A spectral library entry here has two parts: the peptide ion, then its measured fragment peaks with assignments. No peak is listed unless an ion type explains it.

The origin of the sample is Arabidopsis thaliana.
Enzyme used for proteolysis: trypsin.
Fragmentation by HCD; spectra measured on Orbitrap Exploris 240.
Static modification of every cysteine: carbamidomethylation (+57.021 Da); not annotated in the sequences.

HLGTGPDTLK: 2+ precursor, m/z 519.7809
[110.071] 100 (Imm-H)
[129.103] 90 (y1-H2O+)
[130.087] 27 (y1-NH3+)
[147.113] 60 (y1+)
[223.156] 50 (a2+)
[251.151] 43 (b2+)
[260.197] 9 (y2+)
[361.246] 8 (y3+)
[630.343] 6 (y6+)
[678.323] 9 (b7+)
[731.395] 6 (y7+)
[779.367] 9 (b8+)
[788.422] 45 (y8+)
Confidence: very strong, 99%